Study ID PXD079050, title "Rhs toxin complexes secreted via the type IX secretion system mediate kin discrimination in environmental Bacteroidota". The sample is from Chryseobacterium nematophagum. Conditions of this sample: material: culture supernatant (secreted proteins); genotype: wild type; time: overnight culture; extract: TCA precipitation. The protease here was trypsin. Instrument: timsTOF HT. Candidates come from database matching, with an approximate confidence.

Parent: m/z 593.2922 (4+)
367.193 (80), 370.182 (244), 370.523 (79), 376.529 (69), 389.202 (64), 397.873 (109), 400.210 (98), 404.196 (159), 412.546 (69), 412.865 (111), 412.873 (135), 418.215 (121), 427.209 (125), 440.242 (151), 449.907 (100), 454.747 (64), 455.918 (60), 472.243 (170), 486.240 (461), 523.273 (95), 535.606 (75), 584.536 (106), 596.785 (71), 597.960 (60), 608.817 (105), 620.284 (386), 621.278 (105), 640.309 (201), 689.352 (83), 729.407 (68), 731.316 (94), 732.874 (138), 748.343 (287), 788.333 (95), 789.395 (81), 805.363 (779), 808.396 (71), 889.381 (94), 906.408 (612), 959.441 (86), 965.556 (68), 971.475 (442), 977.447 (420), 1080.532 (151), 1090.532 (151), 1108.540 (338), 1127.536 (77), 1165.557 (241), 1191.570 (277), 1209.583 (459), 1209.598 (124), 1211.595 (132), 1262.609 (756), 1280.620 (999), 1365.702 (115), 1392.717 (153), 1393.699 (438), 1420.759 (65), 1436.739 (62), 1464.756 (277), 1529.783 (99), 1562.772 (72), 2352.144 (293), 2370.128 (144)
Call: RREGM(ox)EPVHTAIATGQGC(cam)EVR
Chance of being right: 90%
PTMs: oxidation on M5 and carbamidomethylation on C18; Elemental formula: C95H160N34O33S2; Theoretical neutral mass: 2369.1328 Da; Precursor error: +2.9 ppm; Explained intensity: 66%; Bonds covered: 9 of 20; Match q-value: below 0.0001; Species: Chryseobacterium nematophagum
Peak labels: b11 1280.620, y7 805.363, y12 1262.609, y8 906.408, b8++ 486.240, b10 1209.583, b8 971.475, b12 1393.699, y9 977.447, y5 620.284, b9 1108.540, y6 748.343, b10-H2O 1191.570, b13 1464.756, b9+++ 370.182, a9 1080.532, y10 1090.532, b13++ 732.874, a12 1365.702, y7-NH3 788.333, y8-NH3 889.381, y6-NH3 731.316, y9-H2O 959.441, y15-H2O++ 789.395, b10-NH3++ 596.785, a13 1436.739